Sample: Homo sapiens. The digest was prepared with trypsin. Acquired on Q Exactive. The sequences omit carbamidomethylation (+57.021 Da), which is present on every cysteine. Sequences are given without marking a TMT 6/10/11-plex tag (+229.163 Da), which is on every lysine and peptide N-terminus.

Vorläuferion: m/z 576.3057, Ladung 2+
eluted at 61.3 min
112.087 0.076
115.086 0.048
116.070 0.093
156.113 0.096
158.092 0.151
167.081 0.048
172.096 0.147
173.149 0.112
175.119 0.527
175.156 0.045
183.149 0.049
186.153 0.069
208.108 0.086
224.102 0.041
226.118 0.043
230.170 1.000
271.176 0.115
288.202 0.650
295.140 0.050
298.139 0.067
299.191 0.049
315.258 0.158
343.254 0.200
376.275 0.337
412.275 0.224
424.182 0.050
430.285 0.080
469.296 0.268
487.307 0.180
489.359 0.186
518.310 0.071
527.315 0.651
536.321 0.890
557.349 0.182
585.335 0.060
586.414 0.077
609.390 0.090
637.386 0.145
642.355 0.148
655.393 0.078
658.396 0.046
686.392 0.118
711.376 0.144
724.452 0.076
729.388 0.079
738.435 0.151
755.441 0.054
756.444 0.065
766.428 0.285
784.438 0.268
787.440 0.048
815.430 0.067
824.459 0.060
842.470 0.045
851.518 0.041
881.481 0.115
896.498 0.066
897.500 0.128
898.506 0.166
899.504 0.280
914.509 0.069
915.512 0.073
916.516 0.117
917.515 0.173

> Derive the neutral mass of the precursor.
1150.597 Da, calculated as (m/z − 1.00728) × 2.

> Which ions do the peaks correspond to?
mz,ion
175.119,y1 +R
288.202,y2 +L
585.335,y5 +PAE
642.355,y6 +G
343.254,b1 +L
158.092,y1-NH3
271.176,y2-NH3
711.376,y7-H3PO4
412.275,b2-H3PO4
469.296,b3-H3PO4
637.386,b5-H3PO4
766.428,b6-H3PO4
315.258,a1
527.315,prec-H3PO4 2+
226.118,internal GPA
298.139,internal PAE
112.087,immonium R-NH3
230.170,intact tag

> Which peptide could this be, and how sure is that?
  LS(+79.97)GPAELR, confident

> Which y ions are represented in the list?
y1, y2, y5 and y6.

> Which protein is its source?
Melanoma inhibitory activity protein 2 (MIA2, Q96PC5), residues 1242 to 1249 (shared; other genes: 1).